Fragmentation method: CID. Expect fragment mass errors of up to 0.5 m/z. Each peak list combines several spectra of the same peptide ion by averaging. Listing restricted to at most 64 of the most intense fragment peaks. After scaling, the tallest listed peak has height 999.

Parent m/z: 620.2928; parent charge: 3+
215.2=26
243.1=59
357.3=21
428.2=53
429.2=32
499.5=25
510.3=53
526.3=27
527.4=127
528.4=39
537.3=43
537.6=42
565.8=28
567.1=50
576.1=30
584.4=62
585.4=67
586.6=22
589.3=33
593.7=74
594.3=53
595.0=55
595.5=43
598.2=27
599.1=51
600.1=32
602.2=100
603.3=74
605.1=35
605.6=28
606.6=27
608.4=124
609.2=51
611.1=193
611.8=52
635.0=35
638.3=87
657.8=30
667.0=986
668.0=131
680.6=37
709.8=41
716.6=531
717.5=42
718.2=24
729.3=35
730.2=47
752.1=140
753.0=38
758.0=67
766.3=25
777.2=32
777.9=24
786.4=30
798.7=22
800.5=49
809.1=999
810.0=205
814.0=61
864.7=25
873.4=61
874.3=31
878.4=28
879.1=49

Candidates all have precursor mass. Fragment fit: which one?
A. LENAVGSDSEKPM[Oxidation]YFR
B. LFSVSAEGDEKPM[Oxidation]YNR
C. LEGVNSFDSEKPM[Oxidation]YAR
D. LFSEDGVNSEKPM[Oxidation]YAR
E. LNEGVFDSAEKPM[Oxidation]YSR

Answer: A

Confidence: almost certain
Ions assigned: 729.3 is y5, 537.3 is y8 2+, 638.3 is y10 2+, 667.0 is y11 2+, 716.6 is y12 2+, 752.1 is y13 2+, 809.1 is y14 2+, 243.1 is b2, 428.2 is b4, 527.4 is b5, 584.4 is b6, 786.4 is b8, 565.8 is b11 2+, 510.3 is b5-NH3, 528.4 is b5 iso1